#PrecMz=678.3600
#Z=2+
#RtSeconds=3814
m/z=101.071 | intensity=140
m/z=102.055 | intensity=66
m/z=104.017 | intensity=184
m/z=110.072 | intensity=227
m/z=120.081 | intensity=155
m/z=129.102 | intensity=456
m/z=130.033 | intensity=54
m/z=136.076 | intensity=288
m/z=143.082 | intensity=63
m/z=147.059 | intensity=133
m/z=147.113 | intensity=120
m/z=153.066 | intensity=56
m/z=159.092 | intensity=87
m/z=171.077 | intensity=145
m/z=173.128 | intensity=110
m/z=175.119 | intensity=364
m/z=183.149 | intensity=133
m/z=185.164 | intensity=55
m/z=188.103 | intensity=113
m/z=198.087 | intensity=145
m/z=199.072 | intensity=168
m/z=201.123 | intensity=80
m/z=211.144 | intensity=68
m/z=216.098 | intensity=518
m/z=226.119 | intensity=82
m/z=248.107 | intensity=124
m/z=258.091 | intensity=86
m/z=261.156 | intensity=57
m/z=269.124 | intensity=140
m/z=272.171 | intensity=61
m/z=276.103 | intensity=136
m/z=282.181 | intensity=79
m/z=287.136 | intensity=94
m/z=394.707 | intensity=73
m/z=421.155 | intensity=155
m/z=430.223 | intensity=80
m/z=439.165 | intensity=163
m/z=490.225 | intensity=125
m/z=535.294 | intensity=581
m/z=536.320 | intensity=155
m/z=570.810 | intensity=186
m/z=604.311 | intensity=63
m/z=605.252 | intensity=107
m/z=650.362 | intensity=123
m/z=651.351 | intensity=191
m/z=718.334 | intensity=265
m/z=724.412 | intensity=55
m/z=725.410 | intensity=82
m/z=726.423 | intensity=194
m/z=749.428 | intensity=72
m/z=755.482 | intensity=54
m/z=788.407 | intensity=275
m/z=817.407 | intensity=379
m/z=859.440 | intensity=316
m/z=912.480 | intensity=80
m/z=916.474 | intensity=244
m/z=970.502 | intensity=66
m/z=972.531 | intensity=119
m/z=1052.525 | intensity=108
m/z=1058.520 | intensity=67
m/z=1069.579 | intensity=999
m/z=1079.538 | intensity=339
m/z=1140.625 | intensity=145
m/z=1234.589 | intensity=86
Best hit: NTAPLAHDLTFR (almost certain, 99%)
Calculated mass: 1354.6993 Da | Error: +4.5 ppm | Share of listed intensity explained: 50% | Bonds covered: 8 of 11 | Source protein: Serine/threonine-protein kinase MRCK beta (CDC42BPB, Q9Y5S2) | Position in protein: 956-967 | Protein's organism: Homo sapiens | Measured neutral mass: 1354.705 Da | Termini: one end was not made by the enzyme
Fragment annotation: 1069.579 is y9, 535.294 is y9^2+, 216.098 is b2, 175.119 is y1, 859.440 is y7, 788.407 is y6, 110.072 is imm(H), 651.351 is y5, 570.810 is y10^2+, 199.072 is b2-NH3, 120.081 is imm(F), 536.320 is y4, 198.087 is b2-H2O, 1140.625 is y10, 269.124 is b3-H2O, 183.149 is int PL-CO, 972.531 is y8, 188.103 is a2, 287.136 is b3, 430.223 is y7^2+, 282.181 is int APL, 394.707 is y6^2+, 211.144 is int PL

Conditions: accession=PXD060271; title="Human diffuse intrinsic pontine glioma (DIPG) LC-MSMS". The biological material was derived from Homo sapiens. Sample conditions: material: cells; extract: anti-Flag immunoprecipitation. The proteins were cleaved with trypsin. Mass spectrometer Q Exactive HF, fragmentation HCD.